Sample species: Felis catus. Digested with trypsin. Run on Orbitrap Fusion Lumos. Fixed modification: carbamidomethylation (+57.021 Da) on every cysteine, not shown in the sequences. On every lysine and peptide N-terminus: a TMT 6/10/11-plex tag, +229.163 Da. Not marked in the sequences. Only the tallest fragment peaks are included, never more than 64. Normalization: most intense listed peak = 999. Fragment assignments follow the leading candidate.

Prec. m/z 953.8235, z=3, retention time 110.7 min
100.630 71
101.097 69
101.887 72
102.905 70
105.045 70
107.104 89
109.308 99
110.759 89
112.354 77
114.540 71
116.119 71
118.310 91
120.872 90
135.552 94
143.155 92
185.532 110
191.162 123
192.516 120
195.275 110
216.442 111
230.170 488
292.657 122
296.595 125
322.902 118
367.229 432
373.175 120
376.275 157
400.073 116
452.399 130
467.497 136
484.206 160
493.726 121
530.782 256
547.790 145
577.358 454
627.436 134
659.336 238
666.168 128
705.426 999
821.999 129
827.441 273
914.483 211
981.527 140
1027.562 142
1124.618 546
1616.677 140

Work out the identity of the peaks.
y1	376.275
y5	827.441
y6	914.483
y7	1027.562
y8	1124.618
b1	367.229
b3	577.358
b4	705.426
b7(2+)	530.782
b9(2+)	659.336
int QPEE	484.206
tag ion	230.170

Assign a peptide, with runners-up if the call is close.
HPLQPEEQEVGFDPLSSYSNK
Match confidence: almost certain, 99%

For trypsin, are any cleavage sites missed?
No, none.

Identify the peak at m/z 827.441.
It is y5 at m/z 827.441: the last 5 residues (SYSNK), charge 1+.